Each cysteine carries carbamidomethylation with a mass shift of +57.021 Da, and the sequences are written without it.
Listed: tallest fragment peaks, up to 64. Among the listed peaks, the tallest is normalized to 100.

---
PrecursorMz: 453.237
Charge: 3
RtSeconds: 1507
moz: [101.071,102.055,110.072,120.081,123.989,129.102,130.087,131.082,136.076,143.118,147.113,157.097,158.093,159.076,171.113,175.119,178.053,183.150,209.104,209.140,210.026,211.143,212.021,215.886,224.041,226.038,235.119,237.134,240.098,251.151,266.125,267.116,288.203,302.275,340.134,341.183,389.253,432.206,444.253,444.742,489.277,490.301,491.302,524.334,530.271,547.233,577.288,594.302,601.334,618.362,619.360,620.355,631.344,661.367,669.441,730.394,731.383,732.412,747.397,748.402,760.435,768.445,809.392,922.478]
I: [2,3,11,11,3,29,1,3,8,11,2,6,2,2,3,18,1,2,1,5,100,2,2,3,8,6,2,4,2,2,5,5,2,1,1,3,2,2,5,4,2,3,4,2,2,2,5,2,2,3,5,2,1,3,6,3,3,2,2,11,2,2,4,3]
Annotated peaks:
175.12 y1 +R
809.39 y6
922.48 y7 +L
530.27 y8++ +H
594.30 y10++ +AG
171.11 b2 +AV
158.09 y1-NH3
444.74 b9-H2O++
143.12 a2
101.07 imm. Q
110.07 imm. H
136.08 imm. Y
Interpretation: AVAGHLTQQNYR
Posterior probability: 0.70
Observed mass: 1356.689 Da

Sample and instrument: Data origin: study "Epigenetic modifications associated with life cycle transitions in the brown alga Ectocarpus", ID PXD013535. The biological source of the sample is Ectocarpus siliculosus. The sample: strain: Ec32; material: histones from isolated nuclei; extract: acid-extracted histones, SDS-PAGE gel band, protease digest. The proteins underwent trypsin digestion. Acquisition: HCD on Q Exactive HF-X.